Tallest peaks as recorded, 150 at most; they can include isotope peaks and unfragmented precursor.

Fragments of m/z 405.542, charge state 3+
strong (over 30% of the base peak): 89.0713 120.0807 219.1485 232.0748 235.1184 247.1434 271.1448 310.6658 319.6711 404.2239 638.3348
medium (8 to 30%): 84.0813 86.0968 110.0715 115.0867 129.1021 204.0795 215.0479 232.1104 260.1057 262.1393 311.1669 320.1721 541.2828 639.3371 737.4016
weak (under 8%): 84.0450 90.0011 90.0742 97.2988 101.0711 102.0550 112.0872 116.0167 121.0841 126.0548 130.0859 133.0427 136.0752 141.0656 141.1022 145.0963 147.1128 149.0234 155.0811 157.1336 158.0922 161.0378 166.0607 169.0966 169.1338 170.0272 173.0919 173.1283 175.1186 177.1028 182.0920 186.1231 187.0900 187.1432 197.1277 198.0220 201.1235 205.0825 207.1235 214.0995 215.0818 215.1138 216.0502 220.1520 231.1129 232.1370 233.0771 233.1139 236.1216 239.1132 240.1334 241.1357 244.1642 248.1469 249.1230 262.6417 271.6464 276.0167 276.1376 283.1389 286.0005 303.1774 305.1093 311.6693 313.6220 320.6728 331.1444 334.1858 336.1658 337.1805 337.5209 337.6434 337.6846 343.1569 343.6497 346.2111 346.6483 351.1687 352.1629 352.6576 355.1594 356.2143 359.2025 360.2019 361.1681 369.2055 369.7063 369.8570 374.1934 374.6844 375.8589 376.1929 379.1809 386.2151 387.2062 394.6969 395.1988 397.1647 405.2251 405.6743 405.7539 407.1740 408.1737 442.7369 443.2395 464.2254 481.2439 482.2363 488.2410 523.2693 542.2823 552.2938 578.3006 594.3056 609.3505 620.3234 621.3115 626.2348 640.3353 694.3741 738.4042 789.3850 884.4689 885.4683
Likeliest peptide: AC(cam)VFVPHTAGR (very strong)
Calculated mass: 1213.6026 Da; Bond coverage: 8 of 10; Measured neutral mass: 1213.604 Da
Annotation: y1 (175.1186) | y2 (232.1370) | y3 (303.1774) | y5 (541.2828) | y5^2 (271.1448) | y6 (638.3348) | y6^2 (319.6711) | y7 (737.4016) | y7^2 (369.2055) | y8 (884.4689) | y8^2 (442.7369) | b2 (232.0748) | b3 (331.1444) | y1-NH3 (158.0922) | y2-NH3 (215.1138) | y4-H2O (386.2151) | y5-H2O (523.2693) | y5-H2O^2 (262.1393) | y6-H2O (620.3234) | y6-NH3 (621.3115) | y6-H2O^2 (310.6658) | a2 (204.0795) | internal-TA-CO (145.0963) | internal-TA-H2O (155.0811) | internal-VP-CO (169.1338) | internal-TA (173.0919) | internal-VP (197.1277) | internal-PH-CO (207.1235) | internal-VF-CO (219.1485) | internal-C(cam)V-CO (232.1104) | internal-PH (235.1184) | internal-HT (239.1132) | internal-VF (247.1434) | internal-C(cam)V (260.1057) | internal-VPH (334.1858) | internal-PHT (336.1658) | internal-VFV (346.2111) | internal-C(cam)VF (407.1740) | internal-PHTAG (464.2254) | imm. H (110.0715) | imm. R-NH3 (112.0872) | imm. F (120.0807) | imm. C(cam) (133.0427) | imm. F 13C (121.0841) | a2 13C (205.0825) | internal-VF-CO 13C (220.1520) | b2 13C (233.0771) | internal-C(cam)V-CO 13C (233.1139) | internal-PH 13C (236.1216) | internal-VF 13C (248.1469) | y5-H2O^2 13C (262.6417) | y5^2 13C (271.6464) | y6-H2O^2 13C (311.1669) | y6-H2O^2 13C2 (311.6693) | y6^2 13C (320.1721) | y6^2 13C2 (320.6728) | y7^2 13C (369.7063) | internal-C(cam)VF 13C (408.1737) | y8^2 13C (443.2395) | y5 13C (542.2823) | y6 13C (639.3371) | y6 13C2 (640.3353) | y7 13C (738.4042) | y8 13C (885.4683)

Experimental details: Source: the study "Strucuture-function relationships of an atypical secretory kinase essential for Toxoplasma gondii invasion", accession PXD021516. The analysed material came from Toxoplasma gondii GT1. Proteins were digested with trypsin. The instrument used was Q Exactive Plus.